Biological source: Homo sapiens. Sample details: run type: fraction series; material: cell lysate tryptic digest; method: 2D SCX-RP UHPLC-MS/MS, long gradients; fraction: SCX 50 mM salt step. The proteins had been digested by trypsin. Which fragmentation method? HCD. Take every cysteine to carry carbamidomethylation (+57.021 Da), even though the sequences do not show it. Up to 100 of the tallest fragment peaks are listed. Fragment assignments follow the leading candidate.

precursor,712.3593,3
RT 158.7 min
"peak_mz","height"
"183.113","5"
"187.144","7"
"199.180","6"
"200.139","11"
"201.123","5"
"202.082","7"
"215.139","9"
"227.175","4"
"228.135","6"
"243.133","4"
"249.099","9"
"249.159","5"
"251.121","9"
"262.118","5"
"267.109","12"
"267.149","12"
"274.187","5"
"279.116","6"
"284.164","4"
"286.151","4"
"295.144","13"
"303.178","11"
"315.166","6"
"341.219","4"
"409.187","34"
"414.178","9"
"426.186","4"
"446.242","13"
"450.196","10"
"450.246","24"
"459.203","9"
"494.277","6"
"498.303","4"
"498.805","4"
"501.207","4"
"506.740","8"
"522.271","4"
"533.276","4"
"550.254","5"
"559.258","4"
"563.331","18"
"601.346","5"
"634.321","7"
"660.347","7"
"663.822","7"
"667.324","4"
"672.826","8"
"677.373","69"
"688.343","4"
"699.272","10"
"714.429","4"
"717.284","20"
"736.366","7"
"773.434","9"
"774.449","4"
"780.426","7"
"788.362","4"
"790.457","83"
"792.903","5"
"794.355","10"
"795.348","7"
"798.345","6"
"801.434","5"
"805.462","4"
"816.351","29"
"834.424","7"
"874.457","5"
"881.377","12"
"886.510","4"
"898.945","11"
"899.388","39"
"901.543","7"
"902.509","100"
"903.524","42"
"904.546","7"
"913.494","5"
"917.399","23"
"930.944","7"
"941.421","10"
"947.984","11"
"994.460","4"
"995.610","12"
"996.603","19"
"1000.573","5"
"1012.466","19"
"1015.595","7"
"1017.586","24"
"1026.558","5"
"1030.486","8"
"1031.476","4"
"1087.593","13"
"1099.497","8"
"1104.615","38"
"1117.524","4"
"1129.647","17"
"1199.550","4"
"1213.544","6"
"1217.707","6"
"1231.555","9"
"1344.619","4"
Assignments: 303.18 [y_2] | 450.25 [y_3] | 563.33 [y_4] | 677.37 [y_5] | 790.46 [y_6] | 1017.59 [y_8] | 1104.62 [y_9] | 1217.71 [y_10] | 267.11 [b_2] | 414.18 [b_3] | 501.21 [b_4] | 717.28 [b_6] | 816.35 [b_7] | 917.40 [b_8] | 459.20 [b_8++] | 1030.49 [b_9] | 1117.52 [b_10] | 559.26 [b_10++] | 1231.56 [b_11] | 672.83 [b_12++] | 286.15 [y_2-NH3] | 660.35 [y_5-NH3] | 773.43 [y_6-NH3] | 886.51 [y_7-NH3] | 1087.59 [y_9-NH3] | 249.10 [b_2-H2O] | 699.27 [b_6-H2O] | 798.35 [b_7-H2O] | 899.39 [b_8-H2O] | 450.20 [b_8-H2O++] | 1012.47 [b_9-H2O] | 506.74 [b_9-H2O++] | 1099.50 [b_10-H2O] | 550.25 [b_10-H2O++] | 1213.54 [b_11-H2O] | 663.82 [b_12-H2O++] | 834.42 [b_15-NH3++] | 788.36 [a_7] | 183.11 [internal VT-H2O] | 187.14 [internal TI-CO] | 199.18 [internal LL-CO] | 200.14 [internal NL-CO] | 201.12 [internal VT] | 202.08 [internal SN] | 215.14 [internal TI] | 227.18 [internal LL] | 228.14 [internal NL] | 315.17 [internal ISN] | 341.22 [internal NLL]
Candidate sequences:
1. EHFSSEVTISNLLNLFQR isolated at M+1 - 90%
Theoretical neutral mass: 2133.0855 Da
Intensity explained: 57%
Bonds covered: 14 of 17
From protein: HEAT repeat-containing protein 1 (HEATR1, Q9H583)
Position in protein: 546-563
Protein's organism: Homo sapiens
Precursor neutral mass: 2134.056 Da (M+1 peak)
Order not fixed by the main ion series: E1-H2, S5-E6, Q17-R18